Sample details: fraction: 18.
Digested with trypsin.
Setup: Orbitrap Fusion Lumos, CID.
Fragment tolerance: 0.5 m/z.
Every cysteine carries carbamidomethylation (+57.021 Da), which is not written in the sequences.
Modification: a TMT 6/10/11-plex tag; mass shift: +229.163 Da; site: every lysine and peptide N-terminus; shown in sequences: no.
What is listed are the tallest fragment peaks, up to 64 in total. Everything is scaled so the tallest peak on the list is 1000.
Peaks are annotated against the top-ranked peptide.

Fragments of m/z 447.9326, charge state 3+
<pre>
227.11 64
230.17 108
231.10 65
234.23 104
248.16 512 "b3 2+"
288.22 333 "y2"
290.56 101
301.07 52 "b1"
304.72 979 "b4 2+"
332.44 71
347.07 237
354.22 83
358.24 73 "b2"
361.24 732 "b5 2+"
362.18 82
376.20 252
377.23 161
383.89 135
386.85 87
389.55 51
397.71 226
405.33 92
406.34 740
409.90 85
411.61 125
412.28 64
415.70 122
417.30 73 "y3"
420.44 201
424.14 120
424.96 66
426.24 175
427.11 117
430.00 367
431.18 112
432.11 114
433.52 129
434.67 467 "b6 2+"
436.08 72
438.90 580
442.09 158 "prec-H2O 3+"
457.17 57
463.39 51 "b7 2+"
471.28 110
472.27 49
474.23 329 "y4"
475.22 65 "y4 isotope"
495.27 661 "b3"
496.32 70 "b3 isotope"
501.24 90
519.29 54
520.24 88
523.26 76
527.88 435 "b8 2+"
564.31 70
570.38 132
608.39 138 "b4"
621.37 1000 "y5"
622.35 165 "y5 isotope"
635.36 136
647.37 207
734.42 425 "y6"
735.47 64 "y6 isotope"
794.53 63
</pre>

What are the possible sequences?
AGHLLFGELR [99%]